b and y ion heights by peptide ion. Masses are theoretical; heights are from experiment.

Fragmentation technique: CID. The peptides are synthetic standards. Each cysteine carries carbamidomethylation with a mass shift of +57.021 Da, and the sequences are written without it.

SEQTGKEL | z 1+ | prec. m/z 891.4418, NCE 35
345.14 <5%> "b3"
389.24 <7%> "y3"
446.26 <20%> "y4"
503.21 <15%> "b5"
547.31 <16%> "y5"
631.30 <16%> "b6"
675.37 <7%> "y6"
760.35 <100%> "b7"
804.41 <1%> "y7"

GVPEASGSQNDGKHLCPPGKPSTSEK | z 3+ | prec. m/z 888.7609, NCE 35
514.27 <22%> "y10++"
594.29 <11%> "y11++"
648.32 <22%> "y6"
719.36 <22%> "y13++"
739.36 <22%> "b15++"
811.92 <78%> "y15++"
819.37 <56%> "b16++"
833.44 <11%> "y8"
867.90 <33%> "b17++"
930.49 <22%> "y9"
1008.98 <22%> "b20++"
1027.54 <100%> "y10"
1034.00 <22%> "y19++"
1042.44 <22%> "b11"
1062.51 <56%> "y20++"
1106.03 <78%> "y21++"
1141.55 <56%> "y22++"
1187.57 <22%> "y11"
1206.07 <11%> "y23++"
1254.59 <78%> "y24++"

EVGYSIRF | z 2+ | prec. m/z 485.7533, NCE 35
166.09 <11%> "y1"
229.12 <7%> "b2"
322.19 <37%> "y2"
343.19 <2%> "y5++"
371.70 <8%> "y6++"
403.21 <50%> "b7++"
421.23 <2%> "y7++"
435.27 <19%> "y3"
449.20 <4%> "b4"
522.30 <100%> "y4"
685.37 <4%> "y5"
742.39 <26%> "y6"
805.42 <6%> "b7"

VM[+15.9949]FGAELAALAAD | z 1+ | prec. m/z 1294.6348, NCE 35
764.36 <3%> "b7"
773.40 <3%> "y8"
835.40 <15%> "b8"
844.44 <3%> "y9"
906.44 <29%> "b9"
1019.52 <67%> "b10"
1048.53 <14%> "y11"
1090.56 <100%> "b11"
1161.60 <85%> "b12"

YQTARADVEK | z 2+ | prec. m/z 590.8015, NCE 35
276.16 <6%> "y2"
292.13 <13%> "b2"
310.66 <2%> "b5++"
359.20 <3%> "y6++"
375.22 <45%> "y3"
393.18 <4%> "b3"
394.72 <2%> "y7++"
403.69 <1%> "b7++"
445.24 <9%> "y8++"
490.25 <6%> "y4"
509.27 <19%> "y9++"
517.75 <8%> "b9++"
561.29 <10%> "y5"
620.32 <5%> "b5"
691.35 <5%> "b6"
717.39 <3%> "y6"
788.43 <13%> "y7"
806.38 <100%> "b7"
889.47 <50%> "y8"
905.45 <44%> "b8"
1017.53 <6%> "y9"
1034.49 <78%> "b9"

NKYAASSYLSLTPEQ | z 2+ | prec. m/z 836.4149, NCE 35
373.17 <51%> "y3"
406.21 <1%> "b3"
474.22 <29%> "y4"
477.25 <5%> "b4"
548.28 <8%> "b5"
587.30 <3%> "y5"
635.31 <7%> "b6"
650.33 <2%> "b12++"
674.34 <16%> "y6"
698.86 <2%> "b13++"
722.35 <5%> "b7"
763.38 <11%> "b14++"
779.39 <1%> "y14++"
787.42 <12%> "y7"
885.41 <9%> "b8"
950.48 <7%> "y8"
998.49 <34%> "b9"
1037.52 <6%> "y9"
1085.53 <11%> "b10"
1124.55 <15%> "y10"
1195.58 <8%> "y11"
1198.61 <51%> "b11"
1266.62 <3%> "y12"
1299.66 <100%> "b12"
1429.68 <7%> "y13"
1525.75 <5%> "b14"

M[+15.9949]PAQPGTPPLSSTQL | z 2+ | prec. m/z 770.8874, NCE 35
245.10 <7%> "b2"
260.16 <4%> "y2"
316.13 <5%> "b3"
361.21 <4%> "y3"
444.19 <48%> "b4"
448.24 <4%> "y4"
535.27 <13%> "y5"
541.24 <3%> "b5"
598.27 <3%> "b6"
648.36 <8%> "y6"
699.31 <100%> "b7"
745.41 <14%> "y7"
796.37 <5%> "b8"
842.46 <92%> "y8"
893.42 <7%> "b9"
943.51 <8%> "y9"
1000.53 <6%> "y10"
1006.50 <31%> "b10"
1093.53 <13%> "b11"
1097.58 <69%> "y11"
1180.57 <9%> "b12"
1225.64 <16%> "y12"
1281.61 <15%> "b13"
1296.68 <4%> "y13"

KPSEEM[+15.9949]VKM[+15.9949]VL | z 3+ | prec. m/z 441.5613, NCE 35
132.10 <4%> "y1"
226.15 <1%> "b2"
231.17 <2%> "y2"
286.14 <3%> "b5++"
359.66 <3%> "b6++"
376.71 <2%> "y6++"
378.21 <1%> "y3"
409.19 <5%> "b7++"
506.30 <4%> "y4"
546.76 <11%> "b9++"
549.26 <1%> "y9++"
571.27 <2%> "b5"
596.29 <100%> "b10++"
597.79 <6%> "y10++"
605.37 <7%> "y5"
945.47 <2%> "b8"

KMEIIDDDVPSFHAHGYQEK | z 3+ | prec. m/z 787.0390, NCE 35
260.14 <3%> "b2"
276.16 <3%> "y2"
284.14 <1%> "y4++"
312.65 <2%> "y5++"
365.69 <1%> "b6++"
381.18 <2%> "y6++"
389.19 <3%> "b3"
404.21 <2%> "y3"
416.70 <3%> "y7++"
423.21 <2%> "b7++"
480.72 <2%> "b8++"
485.23 <6%> "y8++"
502.27 <6%> "b4"
530.26 <3%> "b9++"
558.76 <5%> "y9++"
567.28 <6%> "y4"
578.78 <6%> "b10++"
602.28 <5%> "y10++"
615.35 <10%> "b5"
622.30 <4%> "b11++"
624.30 <12%> "y5"
650.81 <46%> "y11++"
695.83 <7%> "b12++"
700.34 <100%> "y12++"
730.38 <13%> "b6"
757.85 <21%> "y13++"
761.36 <15%> "y6"
764.36 <19%> "b13++"
799.88 <3%> "b14++"
815.37 <22%> "y14++"
832.39 <19%> "y7"
845.41 <8%> "b7"
868.41 <5%> "b15++"
872.88 <14%> "y15++"
896.92 <4%> "b16++"
929.42 <34%> "y16++"
960.43 <47%> "b8"
969.45 <10%> "y8"
978.45 <9%> "b17++"
985.97 <27%> "y17++"
1042.48 <18%> "b18++"
1050.49 <39%> "y18++"
1059.50 <19%> "b9"
1107.00 <24%> "b19++"
1116.52 <62%> "y9"
1156.56 <4%> "b10"
1203.55 <3%> "y10"
1243.59 <3%> "b11"
1300.61 <12%> "y11"
1390.66 <4%> "b12"
1399.68 <4%> "y12"